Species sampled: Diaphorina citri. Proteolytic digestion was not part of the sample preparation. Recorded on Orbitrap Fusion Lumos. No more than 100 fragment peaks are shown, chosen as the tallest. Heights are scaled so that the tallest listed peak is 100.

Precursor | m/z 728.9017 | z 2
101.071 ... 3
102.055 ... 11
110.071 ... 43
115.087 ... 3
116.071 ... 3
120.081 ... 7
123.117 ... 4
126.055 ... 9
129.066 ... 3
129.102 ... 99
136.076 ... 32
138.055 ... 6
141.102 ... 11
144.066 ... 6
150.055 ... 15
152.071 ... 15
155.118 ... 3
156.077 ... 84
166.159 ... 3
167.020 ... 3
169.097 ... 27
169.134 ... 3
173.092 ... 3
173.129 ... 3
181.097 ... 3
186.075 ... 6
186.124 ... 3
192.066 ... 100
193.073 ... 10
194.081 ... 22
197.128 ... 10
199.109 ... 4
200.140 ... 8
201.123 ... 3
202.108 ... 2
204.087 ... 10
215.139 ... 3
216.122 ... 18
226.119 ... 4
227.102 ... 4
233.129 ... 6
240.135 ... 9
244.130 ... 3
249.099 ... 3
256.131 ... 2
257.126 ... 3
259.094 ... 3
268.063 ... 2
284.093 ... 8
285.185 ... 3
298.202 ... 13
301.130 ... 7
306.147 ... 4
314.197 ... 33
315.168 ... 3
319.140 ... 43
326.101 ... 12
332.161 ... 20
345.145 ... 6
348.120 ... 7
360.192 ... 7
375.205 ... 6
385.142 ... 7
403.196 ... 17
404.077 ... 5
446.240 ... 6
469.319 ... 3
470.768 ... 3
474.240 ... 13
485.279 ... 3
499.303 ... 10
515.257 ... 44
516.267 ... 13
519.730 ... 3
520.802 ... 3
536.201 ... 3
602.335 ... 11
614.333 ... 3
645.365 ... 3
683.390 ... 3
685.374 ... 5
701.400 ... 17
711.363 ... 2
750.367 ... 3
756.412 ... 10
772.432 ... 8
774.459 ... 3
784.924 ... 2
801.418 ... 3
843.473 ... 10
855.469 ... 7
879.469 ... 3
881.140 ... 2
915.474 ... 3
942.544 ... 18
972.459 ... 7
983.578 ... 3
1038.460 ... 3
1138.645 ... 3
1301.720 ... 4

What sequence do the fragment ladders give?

Precursor m/z = 728.9017, charge = 2+, neutral mass = 1455.789 Da.

Reading the y ions from the C-terminus, with water plus a proton (19.018) as the start:
y1 156.077: +137.059 = H
y2 319.140: +163.063 = Y
y4 515.257: +196.117 = a gap (could be P + V, in either order)
y5 614.333: +99.076 = V
y6 685.374: +71.041 = A
y7 756.412: +71.038 = A
y8 855.469: +99.057 = V
y9 983.578: +128.109 = K
The last y ion falls 473.22 short of MH+, which corresponds to a stretch of undetermined residues

b-ion ladder, read starting at the N-terminus, from a single proton (1.007):
b2 169.097: +168.090 = a gap (could be A + P, in either order)
b3 332.161: +163.064 = Y
b4 403.196: +71.035 = A
b5 474.240: +71.044 = A
b6 602.335: +128.095 = K
b7 701.400: +99.065 = V
b8 772.432: +71.032 = A
b9 843.473: +71.041 = A
b10 942.544: +99.071 = V
b? 1301.720: +359.176 = a stretch of undetermined residues
From the last b ion to the whole peptide (MH+, less water): 137.07 = H

The steps fix {168.090}YAAKVAAV{196.117}YH, where a mass stands for residues that they leave open.

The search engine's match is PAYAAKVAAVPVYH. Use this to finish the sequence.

- PA: calculated 168.090, observed 168.090
- PV: calculated 196.121, observed 196.117
The peptide's calculated mass is 1455.787 Da.

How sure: 99%
Labelled peaks: {"110.071": "imm H", "136.076": "imm Y", "141.102": "a2", "156.077": "y1", "169.097": "b2", "169.134": "int VP-CO", "197.128": "int VP", "200.140": "int AK", "301.130": "y2-H2O", "306.147": "int AYA", "319.140": "y2", "332.161": "b3", "360.192": "int PVY", "375.205": "a4", "403.196": "b4", "446.240": "a5", "474.240": "b5", "515.257": "y4", "602.335": "b6", "614.333": "y5", "683.390": "b7-H2O", "685.374": "y6", "701.400": "b7", "756.412": "y7", "772.432": "b8", "843.473": "b9", "855.469": "y8", "942.544": "b10", "983.578": "y9", "1138.645": "b12", "1301.720": "b13"}